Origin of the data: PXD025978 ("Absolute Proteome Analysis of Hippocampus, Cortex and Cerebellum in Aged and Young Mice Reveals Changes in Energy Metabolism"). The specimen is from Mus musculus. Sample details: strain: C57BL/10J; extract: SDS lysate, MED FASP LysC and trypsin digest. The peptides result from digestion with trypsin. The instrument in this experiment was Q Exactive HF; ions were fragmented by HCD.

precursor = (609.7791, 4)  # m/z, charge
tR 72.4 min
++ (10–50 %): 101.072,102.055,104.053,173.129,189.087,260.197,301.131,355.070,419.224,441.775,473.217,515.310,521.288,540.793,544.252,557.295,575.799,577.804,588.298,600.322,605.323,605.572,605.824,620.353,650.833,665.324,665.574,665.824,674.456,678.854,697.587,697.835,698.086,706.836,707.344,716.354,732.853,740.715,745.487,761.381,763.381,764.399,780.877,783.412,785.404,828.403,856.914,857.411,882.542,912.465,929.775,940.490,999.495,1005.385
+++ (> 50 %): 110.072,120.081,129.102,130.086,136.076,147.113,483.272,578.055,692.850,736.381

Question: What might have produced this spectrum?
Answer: YHTSQSGDEMTSLSEYVSRMK
Assignment confidence: almost certain
Competing matches: none

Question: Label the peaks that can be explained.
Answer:
  147.113 y1
  521.288 y4
  620.353 y5
  783.412 y6
  912.465 y7
  999.495 y8
  650.833 y11 2+
  716.354 y12 2+
  780.877 y13 2+
  301.131 b2
  1005.385 b9
  129.102 y1-H2O
  130.086 y1-NH3
  707.344 y12-H2O 2+
  101.072 imm Q
  102.055 imm E
  104.053 imm M
  110.072 imm H
  136.076 imm Y

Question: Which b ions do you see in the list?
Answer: b2 and b9.

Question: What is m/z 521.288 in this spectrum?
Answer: The signal at m/z 521.288 corresponds to y4, namely the last 4 residues (SRMK), charge 1+.

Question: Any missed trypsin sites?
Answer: The sequence shows 1: after R19.

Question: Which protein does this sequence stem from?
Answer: Heat shock protein HSP 90-beta (Hsp90ab1, P11499), residues 457 to 477.